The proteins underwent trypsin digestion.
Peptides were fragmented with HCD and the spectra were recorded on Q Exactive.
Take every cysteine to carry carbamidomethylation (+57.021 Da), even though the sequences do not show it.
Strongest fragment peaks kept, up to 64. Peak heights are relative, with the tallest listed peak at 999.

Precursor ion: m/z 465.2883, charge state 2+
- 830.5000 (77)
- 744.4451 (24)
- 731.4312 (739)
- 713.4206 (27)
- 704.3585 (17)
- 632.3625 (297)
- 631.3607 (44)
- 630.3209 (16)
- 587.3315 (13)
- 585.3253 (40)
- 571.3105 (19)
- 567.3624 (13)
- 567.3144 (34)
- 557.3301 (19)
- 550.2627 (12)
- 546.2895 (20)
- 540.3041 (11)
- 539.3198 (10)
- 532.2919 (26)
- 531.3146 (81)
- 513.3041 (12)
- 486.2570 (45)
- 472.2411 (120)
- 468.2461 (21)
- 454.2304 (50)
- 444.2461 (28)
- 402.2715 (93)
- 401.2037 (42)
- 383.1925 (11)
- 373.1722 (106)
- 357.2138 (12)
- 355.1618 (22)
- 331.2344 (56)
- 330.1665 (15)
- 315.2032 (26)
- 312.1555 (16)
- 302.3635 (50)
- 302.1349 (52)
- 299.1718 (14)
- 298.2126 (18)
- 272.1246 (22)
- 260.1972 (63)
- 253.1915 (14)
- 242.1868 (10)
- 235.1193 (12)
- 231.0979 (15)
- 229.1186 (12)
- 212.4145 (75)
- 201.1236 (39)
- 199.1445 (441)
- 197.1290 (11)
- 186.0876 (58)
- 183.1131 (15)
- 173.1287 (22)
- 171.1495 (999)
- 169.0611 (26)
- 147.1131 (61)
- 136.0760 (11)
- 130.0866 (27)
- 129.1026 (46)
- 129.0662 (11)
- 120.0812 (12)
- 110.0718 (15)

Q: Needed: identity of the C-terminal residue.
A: It is lysine (K).

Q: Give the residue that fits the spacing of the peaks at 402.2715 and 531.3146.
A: Delta = 129.0431; match: glutamate (E) (residue mass 129.0426).

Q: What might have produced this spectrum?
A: VVVTEAAIK (0.99)

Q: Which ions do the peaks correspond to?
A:
m/z 171.1495: a(2)+
m/z 731.4312: y(7)+
m/z 199.1445: b(2)+
m/z 632.3625: y(6)+
m/z 373.1722: int TEAA
m/z 402.2715: y(4)+
m/z 531.3146: y(5)+
m/z 830.5000: y(8)+
m/z 260.1972: y(2)+
m/z 147.1131: y(1)+
m/z 331.2344: y(3)+
m/z 302.1349: int TEA
m/z 129.1026: y(1)-H2O+
m/z 401.2037: int VTEA
m/z 201.1236: int VT
m/z 130.0866: y(1)-NH3+
m/z 713.4206: y(7)-H2O+
m/z 272.1246: int EAA
m/z 173.1287: int VT-CO
m/z 298.2126: b(3)+
m/z 312.1555: int VTE-H2O
m/z 231.0979: int TE
m/z 183.1131: int VT-H2O
m/z 330.1665: int VTE
m/z 357.2138: y(7)-H2O++
m/z 513.3041: y(5)-H2O+
m/z 242.1868: y(2)-H2O+

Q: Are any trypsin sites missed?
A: Missed sites: 0.

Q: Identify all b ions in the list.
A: b2 and b3.

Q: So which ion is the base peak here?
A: Ion a(2)+ is the peak at m/z 171.1495: the first 2 residues (VV), charge 1+, minus CO.

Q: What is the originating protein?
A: Large ribosomal subunit protein uL4 (rplD, Q5ZYP2), residues 187 to 195.